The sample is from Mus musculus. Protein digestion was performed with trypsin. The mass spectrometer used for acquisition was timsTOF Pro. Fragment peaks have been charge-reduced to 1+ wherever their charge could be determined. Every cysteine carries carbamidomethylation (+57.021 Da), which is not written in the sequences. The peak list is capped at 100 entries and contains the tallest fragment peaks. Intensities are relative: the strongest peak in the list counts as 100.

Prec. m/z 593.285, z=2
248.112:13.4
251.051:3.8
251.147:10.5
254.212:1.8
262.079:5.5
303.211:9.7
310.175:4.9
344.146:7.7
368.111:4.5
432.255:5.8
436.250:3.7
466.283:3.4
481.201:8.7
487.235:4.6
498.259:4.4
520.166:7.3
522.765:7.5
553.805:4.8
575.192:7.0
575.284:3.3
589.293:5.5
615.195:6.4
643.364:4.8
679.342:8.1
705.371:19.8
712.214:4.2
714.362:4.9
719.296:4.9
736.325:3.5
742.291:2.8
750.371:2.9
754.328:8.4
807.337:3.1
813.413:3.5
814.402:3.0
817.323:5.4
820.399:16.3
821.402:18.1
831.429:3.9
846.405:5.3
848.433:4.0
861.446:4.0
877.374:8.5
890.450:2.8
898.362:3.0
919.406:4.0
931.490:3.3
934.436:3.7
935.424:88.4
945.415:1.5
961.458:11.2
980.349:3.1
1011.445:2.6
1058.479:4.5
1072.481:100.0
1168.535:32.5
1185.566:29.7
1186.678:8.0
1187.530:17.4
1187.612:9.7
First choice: LHDDLCEKR, high, 99%
Modified residues: only the fixed ones
Calculated mass: 1184.5608 Da
Matched intensity: 51%
Backbone bonds with an ion: 7 of 8
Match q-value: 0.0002
Source protein: Leucine-rich repeat-containing protein 47 (Lrrc47, Q505F5)
Observed mass: 1184.555 Da
Residues whose order the peaks leave open: L5-C6
Peaks accounted for: 303.211 -> y2 +KR | 432.255 -> y3 +E | 705.371 -> y5 +LC | 820.399 -> y6 +D | 935.424 -> y7 +D | 1072.481 -> y8 +H | 251.147 -> b2 +LH | 481.201 -> b4 +DD | 754.328 -> b6 +LC | 1011.445 -> b8 +EK | 1185.566 -> p | 344.146 -> internal DDL